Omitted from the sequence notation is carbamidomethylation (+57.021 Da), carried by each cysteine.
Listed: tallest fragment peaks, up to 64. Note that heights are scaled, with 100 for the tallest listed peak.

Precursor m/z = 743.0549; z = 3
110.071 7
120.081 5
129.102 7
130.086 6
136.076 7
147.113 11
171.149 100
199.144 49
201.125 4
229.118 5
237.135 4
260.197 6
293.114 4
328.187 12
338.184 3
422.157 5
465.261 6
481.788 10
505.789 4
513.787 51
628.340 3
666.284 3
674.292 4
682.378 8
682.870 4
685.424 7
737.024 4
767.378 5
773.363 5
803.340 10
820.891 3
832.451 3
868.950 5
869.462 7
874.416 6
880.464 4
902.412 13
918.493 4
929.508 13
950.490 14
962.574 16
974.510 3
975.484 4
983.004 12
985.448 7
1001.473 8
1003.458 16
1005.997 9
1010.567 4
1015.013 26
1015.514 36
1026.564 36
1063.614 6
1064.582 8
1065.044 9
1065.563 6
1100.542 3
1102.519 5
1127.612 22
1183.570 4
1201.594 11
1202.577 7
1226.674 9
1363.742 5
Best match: VVEYEMLHVTPPM(ox)GPSLAIK
ID confidence: 0.99
Modified residues: oxidation on M13
Monoisotopic mass: 2226.1428 Da
Precursor error: +0.0 ppm
Matched intensity: 75%
Bond coverage: 12 of 19
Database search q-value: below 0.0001
Observed mass: 2226.143 Da
Residues whose order the peaks leave open: E5-L7, G14-A18
Assigned peaks: 147.113 (y1 +K); 260.197 (y2 +I); 685.424 (y7); 832.451 (y8 +M(ox)); 929.508 (y9 +P); 465.261 (y9²⁺); 1026.564 (y10 +P); 513.787 (y10²⁺); 1127.612 (y11 +T); 1226.674 (y12 +V); 1363.742 (y13 +H); 682.378 (y13²⁺); 868.950 (y16²⁺ +EML); 950.490 (y17²⁺ +Y); 1015.013 (y18²⁺ +E); 199.144 (b2 +VV); 328.187 (b3 +E); 1001.473 (b8); 1100.542 (b9 +V); 1201.594 (b10 +T); 129.102 (y1-H2O); 130.086 (y1-NH3); 481.788 (y10-CH4SO²⁺); 1063.614 (y11-CH4SO); 918.493 (y17-CH4SO²⁺); 1005.997 (y18-H2O²⁺); 1183.570 (b10-H2O); 975.484 (b18-H2O²⁺); 171.149 (a2); 201.125 (int VT); 229.118 (int VE); 237.135 (int HV); 293.114 (int EY); 338.184 (int HVT); 422.157 (int EYE); 110.071 (imm(H)); 136.076 (imm(Y)); 1015.514 (y18²⁺ isotope)

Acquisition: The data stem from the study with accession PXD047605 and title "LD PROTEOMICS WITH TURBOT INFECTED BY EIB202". The sample was taken from Scophthalmus maximus. The sample: material: liver lipid droplets; time: 48 hours post-injection; treatment: PBS injection (control). Peptides were generated by digestion with trypsin. Note that the data were acquired on Q Exactive HF with HCD fragmentation.